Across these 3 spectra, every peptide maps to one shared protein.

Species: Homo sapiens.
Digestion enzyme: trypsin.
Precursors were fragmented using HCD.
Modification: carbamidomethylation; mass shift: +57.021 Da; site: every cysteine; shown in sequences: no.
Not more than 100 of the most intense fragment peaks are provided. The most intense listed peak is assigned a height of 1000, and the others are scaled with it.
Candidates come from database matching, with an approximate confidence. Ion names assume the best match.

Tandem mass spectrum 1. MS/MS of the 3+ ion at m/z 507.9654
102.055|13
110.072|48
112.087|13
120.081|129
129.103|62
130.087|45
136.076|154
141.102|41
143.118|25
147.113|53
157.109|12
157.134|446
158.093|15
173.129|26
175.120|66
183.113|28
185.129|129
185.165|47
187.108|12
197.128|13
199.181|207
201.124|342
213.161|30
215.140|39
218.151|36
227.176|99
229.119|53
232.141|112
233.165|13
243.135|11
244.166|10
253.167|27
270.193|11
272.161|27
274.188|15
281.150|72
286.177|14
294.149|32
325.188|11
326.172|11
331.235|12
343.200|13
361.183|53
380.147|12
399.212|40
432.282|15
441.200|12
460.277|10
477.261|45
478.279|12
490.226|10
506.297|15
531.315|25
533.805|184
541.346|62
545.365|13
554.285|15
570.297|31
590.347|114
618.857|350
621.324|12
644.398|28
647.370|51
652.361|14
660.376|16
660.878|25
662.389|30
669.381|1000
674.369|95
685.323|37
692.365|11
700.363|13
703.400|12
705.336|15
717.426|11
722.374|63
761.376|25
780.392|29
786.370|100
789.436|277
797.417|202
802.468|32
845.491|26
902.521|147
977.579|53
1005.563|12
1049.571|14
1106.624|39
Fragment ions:
102.055  imm. E
112.087  imm. R-NH3
157.109  y_1-H2O
157.134  a_2
158.093  y_1-NH3
175.120  y_1
185.129  b_2
197.128  int IT-H2O
199.181  int IL-CO
215.140  int IT
227.176  int IL
232.141  y_2
243.135  int LE
270.193  int LR
272.161  int ITG
286.177  b_3
325.188  b_4-H2O
343.200  b_4
361.183  y_3
399.212  y_7++
477.261  y_8++
490.226  y_4
533.805  y_9++
590.347  y_10++
618.857  y_11++
660.376  y_12-H2O++
660.878  y_12-H2O++ M+1
669.381  y_12++
700.363  y_6
780.392  y_7-NH3
797.417  y_7
1049.571  y_9-NH3
Top candidate: AITGILRPPLEQ(+0.98)GR (confidence 0.99)

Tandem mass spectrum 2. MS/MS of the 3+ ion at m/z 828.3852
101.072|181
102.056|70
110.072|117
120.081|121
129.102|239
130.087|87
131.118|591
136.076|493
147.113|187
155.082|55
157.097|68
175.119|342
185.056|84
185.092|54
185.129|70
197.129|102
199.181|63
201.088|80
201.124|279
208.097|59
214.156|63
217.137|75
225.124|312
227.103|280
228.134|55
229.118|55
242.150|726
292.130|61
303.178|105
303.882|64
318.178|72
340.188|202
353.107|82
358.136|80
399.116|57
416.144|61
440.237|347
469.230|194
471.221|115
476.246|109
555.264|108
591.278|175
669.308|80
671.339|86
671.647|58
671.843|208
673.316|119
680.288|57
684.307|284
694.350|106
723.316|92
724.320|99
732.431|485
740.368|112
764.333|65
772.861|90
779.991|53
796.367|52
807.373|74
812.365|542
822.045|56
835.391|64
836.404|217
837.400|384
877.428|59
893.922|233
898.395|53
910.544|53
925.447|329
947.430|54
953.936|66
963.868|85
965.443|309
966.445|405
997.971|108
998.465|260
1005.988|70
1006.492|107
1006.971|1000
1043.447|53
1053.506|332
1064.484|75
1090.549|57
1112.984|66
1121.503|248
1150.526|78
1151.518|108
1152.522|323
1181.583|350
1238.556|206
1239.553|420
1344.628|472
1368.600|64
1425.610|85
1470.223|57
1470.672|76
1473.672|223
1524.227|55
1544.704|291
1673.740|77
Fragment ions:
101.072  imm. Q
102.056  imm. E
110.072  imm. H
136.076  imm. Y
175.119  y_1
201.088  int EA
214.156  a_2
225.124  b_2-NH3
227.103  int PQ(+0.98)
242.150  b_2
292.130  int YQ
303.178  y_2
340.188  int PQ(+0.98)L
358.136  int QND
440.237  y_3
469.230  int PQ(+0.98)LE
471.221  b_4
555.264  y_4
669.308  int PQ(+0.98)LEAE
680.288  b_6-NH3
684.307  y_5
772.861  y_12++
812.365  y_6
893.922  y_14++
925.447  y_7
997.971  y_16-H2O++
998.465  y_16-NH3++
1006.971  y_16++
1053.506  y_8
1064.484  y_17++
1112.984  y_18-NH3++
1121.503  y_18++
1344.628  y_10
1473.672  y_11
1544.704  y_12
1673.740  y_13
Top candidate: LQNDPQ(+0.98)LEAEYQQLQEDHQR (confidence 0.99)

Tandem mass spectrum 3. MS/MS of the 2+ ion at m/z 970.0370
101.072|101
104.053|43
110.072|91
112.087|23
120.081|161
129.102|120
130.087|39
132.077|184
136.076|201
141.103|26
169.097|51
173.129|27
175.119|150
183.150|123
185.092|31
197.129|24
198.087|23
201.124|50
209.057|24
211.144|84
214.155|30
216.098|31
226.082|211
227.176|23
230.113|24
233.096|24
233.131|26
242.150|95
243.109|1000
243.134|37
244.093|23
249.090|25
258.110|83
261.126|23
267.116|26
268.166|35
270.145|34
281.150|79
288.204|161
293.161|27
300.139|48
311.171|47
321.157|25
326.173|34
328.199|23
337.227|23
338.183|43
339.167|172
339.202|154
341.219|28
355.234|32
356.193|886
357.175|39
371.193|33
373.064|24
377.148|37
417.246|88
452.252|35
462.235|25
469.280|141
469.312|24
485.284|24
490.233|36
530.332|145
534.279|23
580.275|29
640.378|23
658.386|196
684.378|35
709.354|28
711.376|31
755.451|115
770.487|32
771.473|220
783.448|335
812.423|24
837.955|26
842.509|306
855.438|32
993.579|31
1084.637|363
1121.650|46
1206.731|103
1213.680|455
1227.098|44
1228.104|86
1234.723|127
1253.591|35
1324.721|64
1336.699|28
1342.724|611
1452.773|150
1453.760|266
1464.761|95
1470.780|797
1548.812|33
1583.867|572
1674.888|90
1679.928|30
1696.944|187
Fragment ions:
101.072  imm. Q
112.087  imm. R-NH3
175.119  y_1
214.155  int QL-CO
226.082  b_2-NH3
227.176  int LL
230.113  int QE-CO
242.150  int QL
243.109  b_2
243.134  int EL
258.110  int QE
288.204  y_2
328.199  a_3
338.183  b_3-H2O
339.167  b_3-NH3
355.234  int QLL
356.193  b_3
371.193  int LQE
417.246  y_3
452.252  b_4-NH3
469.280  b_4
530.332  y_4
658.386  y_5
709.354  b_6-NH3
771.473  y_6
842.509  y_7
1084.637  y_9
1213.680  y_10
1324.721  y_11-H2O
1342.724  y_11
1452.773  y_12-H2O
1453.760  y_12-NH3
1470.780  y_12
1583.867  y_13
1679.928  y_14-NH3
1696.944  y_14
Top candidate: NQLLQEELEALQLQ(+0.98)LR (confidence 0.90)

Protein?
Periplakin (PPL, O60437).